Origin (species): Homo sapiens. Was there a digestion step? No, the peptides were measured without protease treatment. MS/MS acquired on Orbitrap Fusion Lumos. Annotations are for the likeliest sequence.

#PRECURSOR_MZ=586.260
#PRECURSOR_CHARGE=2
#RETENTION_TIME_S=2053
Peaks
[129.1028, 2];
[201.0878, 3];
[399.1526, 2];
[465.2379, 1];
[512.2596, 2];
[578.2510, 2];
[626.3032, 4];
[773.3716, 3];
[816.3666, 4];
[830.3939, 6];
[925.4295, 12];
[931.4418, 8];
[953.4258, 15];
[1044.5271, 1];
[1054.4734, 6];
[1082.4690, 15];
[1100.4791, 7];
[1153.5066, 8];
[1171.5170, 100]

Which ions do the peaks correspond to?
y4 = 512.2596; y5 +N = 626.3032; y6 +F = 773.3716; y7 +G = 830.3939; y8 +T = 931.4418; b4 = 399.1526; b7 +FNR = 816.3666; b8 +H = 953.4258; b9 +E = 1082.4690; y2-H2O = 201.0878; a8 = 925.4295; a9 = 1054.4734; p = 1171.5170

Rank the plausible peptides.
(pyro)-QETGFNRHEA
Certainty: 0.99